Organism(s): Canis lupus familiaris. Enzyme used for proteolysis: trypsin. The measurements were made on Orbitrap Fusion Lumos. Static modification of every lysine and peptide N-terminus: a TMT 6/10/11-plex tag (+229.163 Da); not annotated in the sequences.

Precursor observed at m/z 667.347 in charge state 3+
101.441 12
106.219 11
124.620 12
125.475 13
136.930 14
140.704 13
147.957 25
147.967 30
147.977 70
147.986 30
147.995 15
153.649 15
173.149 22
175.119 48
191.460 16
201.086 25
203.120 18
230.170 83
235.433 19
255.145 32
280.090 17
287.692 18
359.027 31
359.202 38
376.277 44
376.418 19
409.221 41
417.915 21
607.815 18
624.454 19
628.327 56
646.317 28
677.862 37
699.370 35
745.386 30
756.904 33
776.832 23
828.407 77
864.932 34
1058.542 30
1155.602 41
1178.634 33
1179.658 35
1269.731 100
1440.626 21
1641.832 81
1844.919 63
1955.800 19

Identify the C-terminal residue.
The residue is arginine (R).

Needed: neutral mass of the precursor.
1999.019 Da, where the mass equals 3 times (m/z − 1.00728).

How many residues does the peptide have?
16 residues.

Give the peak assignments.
{"y1": 175.119, "y3": 359.202, "y6": 646.317, "y7": 745.386, "y10": 1058.542, "y11": 1155.602, "b9++": 628.327, "b10++": 677.862, "b12++": 756.904, "b13": 1641.832, "b14++": 864.932, "y2-NH3": 255.145, "b4-NH3": 699.370, "b5-NH3": 828.407, "whole tag": 230.170}

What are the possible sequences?
ENSREPLAEVASESPR
Probability correct: 99%